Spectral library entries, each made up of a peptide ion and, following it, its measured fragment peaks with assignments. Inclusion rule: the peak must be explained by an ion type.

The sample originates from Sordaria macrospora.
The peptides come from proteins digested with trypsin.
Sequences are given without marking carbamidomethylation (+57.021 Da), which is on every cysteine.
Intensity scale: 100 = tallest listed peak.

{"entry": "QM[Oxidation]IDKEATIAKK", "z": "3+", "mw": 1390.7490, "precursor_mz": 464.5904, "mz": [101.070, 102.056, 129.103, 130.086, 147.113, 257.197, 259.075, 275.209, 276.101, 286.176, 328.234, 346.244, 357.215, 373.170, 444.780, 459.328, 486.192, 502.292, 550.327, 558.830, 560.376, 614.824, 631.418, 742.441, 743.331, 744.316, 760.454, 815.362], "intensity": [5, 8, 100, 16, 28, 6, 26, 14, 5, 3, 3, 32, 4, 5, 4, 23, 9, 5, 3, 5, 29, 3, 16, 4, 14, 10, 7, 4], "assignment": ["a1", "imm. E", "y1-H2O", "y1-NH3", "y1", "y2-H2O", "b2-NH3", "y2", "b2", "int. ATI", "y3-H2O", "y3", "int. IDK", "int. DKE", "y8 2+", "y4", "b4-H2O", "y9 2+", "y10-NH3 2+", "y10 2+", "y5", "b11-NH3 2+", "y6", "y7-H2O", "b6-H2O", "b6-NH3", "y7", "b7-NH3"]}
Estimated confidence: 99%

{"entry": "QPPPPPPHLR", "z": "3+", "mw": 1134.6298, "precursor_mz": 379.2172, "mz": [84.045, 86.097, 101.071, 110.071, 167.118, 175.119, 195.112, 198.123, 208.108, 209.092, 235.118, 261.661, 288.202, 304.179, 305.161, 306.145, 310.186, 358.713, 402.214, 407.239, 420.222, 425.262, 455.764, 505.283, 522.314, 602.340, 619.368, 699.387, 716.420, 813.475], "intensity": [10, 17, 2, 18, 11, 19, 22, 3, 27, 70, 4, 7, 10, 8, 57, 6, 33, 52, 22, 50, 4, 14, 9, 6, 100, 4, 91, 3, 73, 16], "assignment": ["imm. Q-NH3", "imm. L/I", "a1", "imm. H", "int. PP-CO", "y1", "int. PP", "a2", "b2-H2O", "b2-NH3", "int. PH", "y4 2+", "y2", "y8 3+", "b3-H2O", "b3-NH3", "y5 2+", "y6 2+", "b4-H2O", "y7 2+", "b4", "y3", "y8 2+", "y4-NH3", "y4", "y5-NH3", "y5", "y6-NH3", "y6", "y7"]}
Estimated confidence: 99%